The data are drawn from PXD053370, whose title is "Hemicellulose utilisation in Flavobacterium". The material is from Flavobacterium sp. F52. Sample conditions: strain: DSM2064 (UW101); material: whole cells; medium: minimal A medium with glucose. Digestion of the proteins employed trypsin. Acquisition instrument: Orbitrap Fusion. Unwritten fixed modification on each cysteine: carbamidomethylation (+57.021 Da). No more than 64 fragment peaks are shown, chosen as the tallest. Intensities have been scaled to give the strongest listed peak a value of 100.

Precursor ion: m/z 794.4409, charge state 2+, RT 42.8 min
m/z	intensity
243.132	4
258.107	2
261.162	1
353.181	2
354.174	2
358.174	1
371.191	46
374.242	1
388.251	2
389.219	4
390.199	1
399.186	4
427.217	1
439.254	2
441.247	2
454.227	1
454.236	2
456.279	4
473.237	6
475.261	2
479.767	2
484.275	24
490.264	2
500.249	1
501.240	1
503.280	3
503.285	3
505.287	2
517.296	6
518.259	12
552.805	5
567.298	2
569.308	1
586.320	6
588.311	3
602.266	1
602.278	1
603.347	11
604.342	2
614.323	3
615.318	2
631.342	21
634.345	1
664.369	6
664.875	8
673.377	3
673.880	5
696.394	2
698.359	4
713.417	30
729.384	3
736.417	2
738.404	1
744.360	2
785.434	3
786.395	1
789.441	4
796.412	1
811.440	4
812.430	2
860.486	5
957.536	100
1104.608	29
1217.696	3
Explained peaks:
  388.251 y3 +QIK
  517.296 y4 +E
  713.417 y6 +PV
  860.486 y7 +F
  957.536 y8 +P
  1104.608 y9 +F
  552.805 y9^2+
  1217.696 y10 +L
  673.377 y11^2+ +Q
  243.132 b2 +IE
  371.191 b3 +Q
  484.275 b4 +L
  631.342 b5 +F
  696.394 y6-NH3
  664.369 y11-H2O^2+
  729.384 y12-NH3^2+
  353.181 b3-H2O
  456.279 a4
  603.347 a5
  785.434 p-H2O^2+
  258.107 int. EQ
  389.219 int. QLF
  441.247 int. PFPV
  454.227 int. PVEQ
  473.237 int. FPVE
  518.259 int. EQLF
  664.875 y11-H2O^2+ iso1
Putative peptide: IEQLFPFPVEQIK (50%); else IEQLFPFPVEQLK (50%)
Observed mass: 1586.867 Da